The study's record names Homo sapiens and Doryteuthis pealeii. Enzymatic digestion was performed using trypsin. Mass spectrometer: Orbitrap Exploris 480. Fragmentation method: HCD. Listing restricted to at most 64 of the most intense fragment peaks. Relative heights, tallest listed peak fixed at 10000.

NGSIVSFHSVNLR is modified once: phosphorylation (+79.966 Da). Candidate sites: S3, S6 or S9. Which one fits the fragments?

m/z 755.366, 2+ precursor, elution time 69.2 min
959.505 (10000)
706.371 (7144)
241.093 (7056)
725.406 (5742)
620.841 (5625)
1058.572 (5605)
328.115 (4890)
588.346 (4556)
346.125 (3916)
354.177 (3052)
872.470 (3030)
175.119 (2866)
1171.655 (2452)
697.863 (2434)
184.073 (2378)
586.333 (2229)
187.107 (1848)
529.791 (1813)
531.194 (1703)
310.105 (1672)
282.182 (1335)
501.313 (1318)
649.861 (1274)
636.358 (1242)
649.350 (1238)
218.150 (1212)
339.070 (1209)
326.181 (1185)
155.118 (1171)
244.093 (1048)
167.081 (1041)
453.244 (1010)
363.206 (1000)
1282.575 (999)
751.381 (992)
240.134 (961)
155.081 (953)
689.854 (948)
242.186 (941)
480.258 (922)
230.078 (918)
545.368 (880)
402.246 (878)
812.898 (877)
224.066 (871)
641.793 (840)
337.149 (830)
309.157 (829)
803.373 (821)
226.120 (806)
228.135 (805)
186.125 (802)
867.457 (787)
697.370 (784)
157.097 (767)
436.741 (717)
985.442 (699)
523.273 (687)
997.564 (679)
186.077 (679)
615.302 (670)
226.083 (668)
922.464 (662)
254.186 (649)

y8 at 959.505, y9 at 1058.572 and y10 at 1171.655 can be explained by S3 but not by S6. The ions y6 at 725.406, y8 at 959.505 and y9 at 1058.572 fit S3 and not S9. The site is S3: NGS[Phospho]IVSFHSVNLR.

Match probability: 0.99
Fragment ions: 175.12 = y1, 402.25 = y3, 501.31 = y4, 588.35 = y5, 725.41 = y6, 363.21 = y6++, 872.47 = y7, 436.74 = y7++, 959.51 = y8, 480.26 = y8++, 1058.57 = y9, 529.79 = y9++, 1171.66 = y10, 586.33 = y10++, 339.07 = b3, 620.84 = y11-H3PO4++, 649.35 = y12-H3PO4++, 241.09 = b3-H3PO4, 354.18 = b4-H3PO4, 453.24 = b5-H3PO4, 706.37 = parent-H3PO4++, 187.11 = int VS, 228.14 = int NL